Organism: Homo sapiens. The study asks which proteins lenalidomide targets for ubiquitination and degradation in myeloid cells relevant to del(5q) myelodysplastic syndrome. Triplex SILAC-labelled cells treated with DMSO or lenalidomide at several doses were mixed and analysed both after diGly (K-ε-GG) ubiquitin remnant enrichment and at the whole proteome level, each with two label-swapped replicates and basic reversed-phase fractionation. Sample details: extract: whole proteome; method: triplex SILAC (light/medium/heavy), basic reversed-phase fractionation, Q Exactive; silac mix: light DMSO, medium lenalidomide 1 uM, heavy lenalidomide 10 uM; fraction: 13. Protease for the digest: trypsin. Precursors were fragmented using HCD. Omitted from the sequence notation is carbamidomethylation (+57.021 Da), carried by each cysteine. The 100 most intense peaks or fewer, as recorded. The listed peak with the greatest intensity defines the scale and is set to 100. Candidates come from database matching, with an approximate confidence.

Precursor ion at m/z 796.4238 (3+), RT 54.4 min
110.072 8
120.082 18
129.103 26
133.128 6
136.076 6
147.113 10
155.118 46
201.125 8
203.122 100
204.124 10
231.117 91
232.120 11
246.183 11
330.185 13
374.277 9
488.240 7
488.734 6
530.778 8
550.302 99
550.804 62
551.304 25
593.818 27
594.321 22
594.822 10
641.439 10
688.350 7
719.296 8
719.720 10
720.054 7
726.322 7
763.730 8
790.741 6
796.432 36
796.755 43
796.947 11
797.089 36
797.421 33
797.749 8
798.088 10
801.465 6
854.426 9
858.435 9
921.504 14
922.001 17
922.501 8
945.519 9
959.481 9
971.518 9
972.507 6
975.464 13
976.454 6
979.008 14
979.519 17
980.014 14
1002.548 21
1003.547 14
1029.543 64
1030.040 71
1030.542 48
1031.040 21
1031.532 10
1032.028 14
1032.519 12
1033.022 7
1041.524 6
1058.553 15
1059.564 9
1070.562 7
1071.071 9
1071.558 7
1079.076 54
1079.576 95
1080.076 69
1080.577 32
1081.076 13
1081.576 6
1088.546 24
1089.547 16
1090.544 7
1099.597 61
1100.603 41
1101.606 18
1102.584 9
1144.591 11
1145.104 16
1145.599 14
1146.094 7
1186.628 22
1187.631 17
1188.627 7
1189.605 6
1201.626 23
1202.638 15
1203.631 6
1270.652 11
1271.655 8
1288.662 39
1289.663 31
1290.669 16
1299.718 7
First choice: VMVTDADRSILSPGGSCGPIKVK (99%)
Theoretical neutral mass: 2386.2349 Da | Mass error: +6.2 ppm | Matched intensity: 73% | Cleavages seen: 16 of 22
Annotated peaks:
147.113,y1
246.183,y2
374.277,y3
641.439,y6
801.465,y7
945.519,y9
1002.548,y10
1099.597,y11
550.302,y11(2+)
1186.628,y12
593.818,y12(2+)
1299.718,y13
921.504,y18(2+)
979.008,y19(2+)
1029.543,y20(2+)
1079.076,y21(2+)
719.720,y21(3+)
1144.591,y22(2+)
231.117,b2
330.185,b3
975.464,b9
488.240,b9(2+)
1088.546,b10
1201.626,b11
1288.662,b12
129.103,y1-18
1270.652,b12-18
203.122,a2
790.741,parent-17(3+)
201.125,internal VT
204.124,a2+i
232.120,b2+i
550.804,y11(2+)+i
551.304,y11(2+)+2i
594.321,y12(2+)+i
594.822,y12(2+)+2i
720.054,y21(3+)+i
922.001,y18(2+)+i
922.501,y18(2+)+2i
1003.547,y10+i
1030.040,y20(2+)+i
1030.542,y20(2+)+2i
1031.040,y20(2+)+3i
1079.576,y21(2+)+i
1080.076,y21(2+)+2i
1080.577,y21(2+)+3i
1089.547,b10+i
1090.544,b10+2i
1100.603,y11+i
1101.606,y11+2i
1187.631,y12+i
1188.627,y12+2i
1202.638,b11+i
1271.655,b12-18+i
1289.663,b12+i
1290.669,b12+2i